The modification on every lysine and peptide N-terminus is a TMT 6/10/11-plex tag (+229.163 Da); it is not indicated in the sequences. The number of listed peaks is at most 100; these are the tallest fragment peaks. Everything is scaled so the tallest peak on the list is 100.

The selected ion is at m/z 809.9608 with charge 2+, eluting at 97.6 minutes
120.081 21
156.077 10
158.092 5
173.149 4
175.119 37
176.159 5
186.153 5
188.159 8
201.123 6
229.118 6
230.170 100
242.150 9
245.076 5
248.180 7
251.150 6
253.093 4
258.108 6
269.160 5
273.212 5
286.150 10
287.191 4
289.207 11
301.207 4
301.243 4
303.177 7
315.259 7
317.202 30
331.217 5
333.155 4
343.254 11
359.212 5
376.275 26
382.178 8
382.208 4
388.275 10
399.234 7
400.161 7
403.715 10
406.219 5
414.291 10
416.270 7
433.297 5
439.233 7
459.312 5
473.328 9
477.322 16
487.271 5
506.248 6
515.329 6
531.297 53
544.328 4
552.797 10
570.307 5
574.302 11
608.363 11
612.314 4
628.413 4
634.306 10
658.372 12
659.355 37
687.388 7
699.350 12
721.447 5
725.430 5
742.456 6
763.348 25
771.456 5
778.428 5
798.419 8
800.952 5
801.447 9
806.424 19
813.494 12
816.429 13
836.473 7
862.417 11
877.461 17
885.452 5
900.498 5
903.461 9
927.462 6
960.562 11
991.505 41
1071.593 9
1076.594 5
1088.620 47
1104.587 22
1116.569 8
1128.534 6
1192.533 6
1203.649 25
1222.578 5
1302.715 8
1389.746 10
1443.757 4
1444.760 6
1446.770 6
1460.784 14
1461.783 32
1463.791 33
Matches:
#1 SVDQFANLVLQR (99%)
Cleavages seen: 11 of 11 | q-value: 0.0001 | Order not fixed by the main ion series: none
Peak identities:
immonium F	120.081
y1-NH3	158.092
y1	175.119
tag ion	230.170
internal LQ	242.150
y2-NH3	286.150
a1	289.207
y2	303.177
b1	317.202
internal FAN	333.155
a2	388.275
y3-NH3	399.234
b2	416.270
y4	515.329
b3	531.297
y5	628.413
b4	659.355
y6-NH3	725.430
y6	742.456
a5	778.428
precursor-H2O++	800.952
precursor-NH3++	801.447
b5	806.424
y7	813.494
b6	877.461
y8	960.562
b7	991.505
y9-NH3	1071.593
a8	1076.594
y9	1088.620
b8	1104.587
b9	1203.649
y11	1302.715

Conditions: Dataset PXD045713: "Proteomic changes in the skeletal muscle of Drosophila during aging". The sample was obtained from Drosophila melanogaster. Conditions of this sample: run type: fraction series; strain: w1118; material: thorax (skeletal muscle), male; mixed conditions: age 1 week and 8 weeks; fraction: 6. Proteins were cut into peptides with trypsin. MS instrument: Orbitrap Fusion | fragmentation: HCD.